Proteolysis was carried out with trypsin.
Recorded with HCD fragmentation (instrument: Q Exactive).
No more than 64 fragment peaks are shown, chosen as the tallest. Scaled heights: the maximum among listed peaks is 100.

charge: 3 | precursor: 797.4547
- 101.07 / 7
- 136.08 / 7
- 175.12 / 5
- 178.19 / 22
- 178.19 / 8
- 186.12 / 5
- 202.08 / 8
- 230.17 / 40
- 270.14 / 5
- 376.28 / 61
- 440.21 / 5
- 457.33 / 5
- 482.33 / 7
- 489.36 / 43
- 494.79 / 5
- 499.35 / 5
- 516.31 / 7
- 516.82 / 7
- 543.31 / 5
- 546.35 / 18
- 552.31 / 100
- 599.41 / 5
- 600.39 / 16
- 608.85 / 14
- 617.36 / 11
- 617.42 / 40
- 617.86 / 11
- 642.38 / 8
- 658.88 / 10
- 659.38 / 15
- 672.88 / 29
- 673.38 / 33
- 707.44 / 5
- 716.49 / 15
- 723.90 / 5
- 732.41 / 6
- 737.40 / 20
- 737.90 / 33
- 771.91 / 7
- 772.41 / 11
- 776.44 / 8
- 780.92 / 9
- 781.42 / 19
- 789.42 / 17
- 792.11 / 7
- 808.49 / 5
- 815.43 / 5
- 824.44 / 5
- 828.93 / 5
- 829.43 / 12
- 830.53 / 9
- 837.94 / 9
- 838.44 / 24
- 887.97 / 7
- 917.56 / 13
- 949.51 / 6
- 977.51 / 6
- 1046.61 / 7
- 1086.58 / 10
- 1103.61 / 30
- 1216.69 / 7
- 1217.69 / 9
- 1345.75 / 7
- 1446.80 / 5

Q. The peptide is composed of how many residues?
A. Residues: 16.

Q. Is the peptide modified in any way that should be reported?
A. Yes. What should be reported: a TMT 6/10/11-plex tag on the N-terminus and a TMT 6/10/11-plex tag on K16.

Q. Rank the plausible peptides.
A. [+229.1629]-LRPQTYDLQESNVQLK[+229.1629] (0.99)

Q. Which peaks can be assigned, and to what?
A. 101.07: immonium Q, 136.08: immonium Y, 202.08: int SN, 230.17: cleaved tag, 376.28: y1, 482.33: b2-NH3, 489.36: y2, 494.79: b6++, 499.35: b2, 543.31: b7-H2O++, 552.31: b7++, 599.41: y3-H2O, 600.39: y3-NH3, 608.85: b8++, 617.42: y3, 672.88: b9++, 673.38: b9++ isotope, 707.44: b4-NH3, 716.49: y4, 737.40: b10++, 737.90: b10++ isotope, 771.91: b11-H2O++, 772.41: b11-H2O++ isotope, 780.92: b11++, 808.49: b5-NH3, 828.93: b12-H2O++, 829.43: b12-NH3++, 830.53: y5, 837.94: b12++, 917.56: y6, 1046.61: y7, 1086.58: b7-NH3, 1103.61: b7, 1216.69: b8, 1217.69: b8 isotope

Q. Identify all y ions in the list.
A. y1, y2, y3, y4, y5, y6 and y7.

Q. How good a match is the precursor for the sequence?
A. The mass error is +2.2 ppm, as the calculated m/z is 797.4530.

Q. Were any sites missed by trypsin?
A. Zero missed sites.

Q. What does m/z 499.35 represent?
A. Peak m/z 499.35 -> b2: the first 2 residues (LR), charge 1+.